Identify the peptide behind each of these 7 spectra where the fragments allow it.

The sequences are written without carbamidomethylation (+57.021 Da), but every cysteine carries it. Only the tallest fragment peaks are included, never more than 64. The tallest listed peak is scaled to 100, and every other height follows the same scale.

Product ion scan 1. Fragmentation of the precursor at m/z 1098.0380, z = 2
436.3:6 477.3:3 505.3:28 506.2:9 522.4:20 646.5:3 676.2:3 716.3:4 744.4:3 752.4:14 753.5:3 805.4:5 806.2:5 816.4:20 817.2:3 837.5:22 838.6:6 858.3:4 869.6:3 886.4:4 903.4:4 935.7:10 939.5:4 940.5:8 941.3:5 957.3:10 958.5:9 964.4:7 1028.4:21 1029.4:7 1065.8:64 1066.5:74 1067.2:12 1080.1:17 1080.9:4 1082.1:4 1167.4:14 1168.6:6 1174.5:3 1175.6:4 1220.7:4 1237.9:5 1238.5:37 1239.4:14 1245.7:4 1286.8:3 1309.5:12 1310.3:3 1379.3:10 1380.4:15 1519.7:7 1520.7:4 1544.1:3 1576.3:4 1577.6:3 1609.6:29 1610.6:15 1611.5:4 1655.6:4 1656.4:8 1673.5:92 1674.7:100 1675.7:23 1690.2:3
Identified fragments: y6 at 816.4 | y8 +PD at 1028.4 | y10 +PL at 1238.5 | y11 +A at 1309.5 | y13 +PL at 1519.7 | y15 +PG at 1673.5 | y15(2+) at 837.5 | y17(2+) +PV at 935.7 | b6 at 522.4 | b8 +PG at 676.2 | b10 +PL at 886.4 | b11 +A at 957.3 | b13 +PL at 1167.4 | y15-H2O at 1655.6 | b6-NH3 at 505.3 | b10-NH3 at 869.6 | b11-H2O at 939.5 | b11-NH3 at 940.5 | y8 13C at 1029.4 | y10 13C at 1239.4 | y11 13C at 1310.3 | y13 13C at 1520.7 | y15 13C at 1674.7
Peptide call: GPGNPVPGPLAPLPDYM(ox)SE(me)EK - 0.20; or GPGNPVPGPLAPLPDYM(ox)SEE(me)K - 0.20
These differ only in where the modification sits.

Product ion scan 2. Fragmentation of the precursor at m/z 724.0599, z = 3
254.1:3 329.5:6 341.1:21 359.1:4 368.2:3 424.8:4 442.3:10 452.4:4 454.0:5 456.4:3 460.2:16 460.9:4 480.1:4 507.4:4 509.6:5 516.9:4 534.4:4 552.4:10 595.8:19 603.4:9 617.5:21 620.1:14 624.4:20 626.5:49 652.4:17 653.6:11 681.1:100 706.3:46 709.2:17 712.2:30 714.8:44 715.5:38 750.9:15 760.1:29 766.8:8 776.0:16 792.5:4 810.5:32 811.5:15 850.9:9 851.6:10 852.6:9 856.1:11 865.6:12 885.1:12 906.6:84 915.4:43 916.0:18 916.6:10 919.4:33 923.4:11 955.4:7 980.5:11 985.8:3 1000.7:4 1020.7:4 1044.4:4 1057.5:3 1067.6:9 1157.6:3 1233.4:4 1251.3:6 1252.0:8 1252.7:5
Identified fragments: y3 +PPK at 341.1 | y4 +T at 442.3 | y6 +PL at 652.4 | y8 +GT at 810.5 | y9 +L at 923.4 | y10 +G at 980.5 | y11 +S at 1067.6 | y11(2+) at 534.4 | y13(2+) +PS at 626.5 | y15(2+) +PW(ox) at 776.0 | b2 +RP at 254.1 | b4 +PT at 452.4 | b8 at 919.4 | b8(2+) at 460.2 | b10(2+) +PS at 552.4 | b11(2+) +S at 595.8 | b12(2+) +G at 624.4 | b13(2+) +L at 681.1 | b14(2+) +G at 709.2 | b15(2+) +T at 760.1 | b18(2+) +PLT at 915.4 | y13-H2O(2+) at 617.5 | y17-H2O(2+) at 850.9 | b6-NH3 at 603.4 | b15-H2O(2+) at 750.9 | b17-H2O(2+) at 856.1 | b18-H2O(2+) at 906.6
Peptide call: RPPTPAPW(ox)PSSGLGTPLTPPK - 0.70; or RPPTPAP(ox)WPSSGLGTPLTPPK - 0.05
These differ only in where the modification sits.

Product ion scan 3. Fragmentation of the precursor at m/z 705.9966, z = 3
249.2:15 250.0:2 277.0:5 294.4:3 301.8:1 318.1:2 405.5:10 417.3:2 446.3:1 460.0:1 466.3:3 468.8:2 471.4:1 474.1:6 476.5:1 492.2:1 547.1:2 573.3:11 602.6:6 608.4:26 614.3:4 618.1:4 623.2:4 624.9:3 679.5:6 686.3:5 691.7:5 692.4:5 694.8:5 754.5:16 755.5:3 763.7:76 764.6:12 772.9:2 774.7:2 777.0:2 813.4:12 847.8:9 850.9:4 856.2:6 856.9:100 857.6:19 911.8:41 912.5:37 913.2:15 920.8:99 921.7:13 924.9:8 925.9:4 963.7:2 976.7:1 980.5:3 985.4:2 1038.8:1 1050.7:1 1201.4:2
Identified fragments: y8(2+) at 468.8 | y13(2+) at 763.7 | y15(2+) +SV at 856.9 | b2 +(+26)-SY at 277.0 | b3 +Q at 405.5 | b8 at 980.5 | y13-H2O(2+) at 754.5 | b4-H2O at 474.1 | b5-H2O at 573.3 | a2 at 249.2 | y15-H2O(2+) or y15-NH3(2+) at 847.8 | b16(2+) or y16(2+) at 920.8
Peptide call: (+26)-SYQSVTCQVTHEGHTVEK - 0.85

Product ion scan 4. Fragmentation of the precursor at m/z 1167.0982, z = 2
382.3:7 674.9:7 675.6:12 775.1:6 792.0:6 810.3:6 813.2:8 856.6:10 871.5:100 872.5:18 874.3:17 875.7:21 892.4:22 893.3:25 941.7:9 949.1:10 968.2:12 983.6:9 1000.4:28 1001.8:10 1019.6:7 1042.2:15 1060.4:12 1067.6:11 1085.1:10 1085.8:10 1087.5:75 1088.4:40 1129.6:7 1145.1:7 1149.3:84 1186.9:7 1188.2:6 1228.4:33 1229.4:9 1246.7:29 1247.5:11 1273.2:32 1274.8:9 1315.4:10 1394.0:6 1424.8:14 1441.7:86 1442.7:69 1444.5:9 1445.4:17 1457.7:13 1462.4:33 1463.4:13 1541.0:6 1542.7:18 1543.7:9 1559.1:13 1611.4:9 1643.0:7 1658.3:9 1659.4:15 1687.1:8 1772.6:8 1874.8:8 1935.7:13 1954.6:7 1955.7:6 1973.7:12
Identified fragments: y9 at 871.5 | y10 +E at 1000.4 | y11 +S at 1087.5 | y15 at 1441.7 | y16 +T at 1542.7 | y19(2+) +M(diox)TQ at 968.2 | b8 at 892.4 | b10 +PA at 1060.4 | b8-H2O at 874.3 | b11-H2O at 1129.6 | b12-H2O at 1228.4 | b13-H2O at 1315.4 | b14-H2O at 1444.5 | y9 13C at 872.5 | y11 13C at 1088.4 | b12-H2O 13C at 1229.4 | y15 13C at 1442.7 | y16 13C at 1543.7
Peptide call: ADIVM(diox)TQTPASVSEPVGGTVTIK - 0.40

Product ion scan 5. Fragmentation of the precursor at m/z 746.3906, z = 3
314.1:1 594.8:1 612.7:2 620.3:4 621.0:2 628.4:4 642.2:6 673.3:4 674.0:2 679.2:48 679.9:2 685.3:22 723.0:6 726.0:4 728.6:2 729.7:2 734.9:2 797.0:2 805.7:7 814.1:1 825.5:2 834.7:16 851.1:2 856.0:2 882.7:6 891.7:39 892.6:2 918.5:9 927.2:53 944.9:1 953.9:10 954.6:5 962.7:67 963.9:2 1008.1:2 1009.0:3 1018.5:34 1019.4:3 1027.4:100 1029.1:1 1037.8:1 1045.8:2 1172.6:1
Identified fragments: y4 at 628.4 | y9(2+) at 620.3 | y13(2+) at 834.7 | y14(2+) +N at 891.7 | y15(2+) +A at 927.2 | y16(2+) +A at 962.7 | y16(3+) at 642.2 | y17(2+) +E at 1027.4 | y18(3+) +L at 723.0 | y13-H2O(2+) at 825.5 | y17-H2O(3+) at 679.2 | y10(2+) or y17(3+) at 685.3 | y16-H2O(2+) or y16-NH3(2+) at 953.9
Peptide call: ALEAANGELEVKIRDW(kyn)YQK - 0.80

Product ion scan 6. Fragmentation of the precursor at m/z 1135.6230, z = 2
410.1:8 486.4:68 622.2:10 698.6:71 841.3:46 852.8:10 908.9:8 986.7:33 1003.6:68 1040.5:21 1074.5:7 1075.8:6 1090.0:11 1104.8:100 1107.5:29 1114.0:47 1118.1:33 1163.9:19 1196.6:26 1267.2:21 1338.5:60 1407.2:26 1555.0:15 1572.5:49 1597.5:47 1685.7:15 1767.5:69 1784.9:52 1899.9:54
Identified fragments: y4 at 486.4 | y6 +LV at 698.6 | y9 +TGF at 1003.6 | y10 +A at 1074.5 | b12 at 1196.6 | b16 at 1572.5 | b17 +L at 1685.7 | b18 +V at 1784.9 | b19 +D at 1899.9 | b11-H2O at 1107.5
Peptide call: (ac)-ATTAALLLEAQAATGFLVDPVR - 0.40

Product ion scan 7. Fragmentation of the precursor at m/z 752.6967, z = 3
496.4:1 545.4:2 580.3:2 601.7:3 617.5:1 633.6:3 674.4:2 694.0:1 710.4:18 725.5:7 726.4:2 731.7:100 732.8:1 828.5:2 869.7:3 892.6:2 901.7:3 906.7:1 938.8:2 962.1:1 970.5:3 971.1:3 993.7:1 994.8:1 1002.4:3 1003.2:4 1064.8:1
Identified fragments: -
Peptide call: (ac)-ILSDMRSQYEVM(ox)AEQNRK - 0.35

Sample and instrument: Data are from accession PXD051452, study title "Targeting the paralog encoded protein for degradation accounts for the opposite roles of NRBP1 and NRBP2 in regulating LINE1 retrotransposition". Taxon: Homo sapiens. The enzyme used for digestion was trypsin. Fragment tolerance: 0.5 m/z.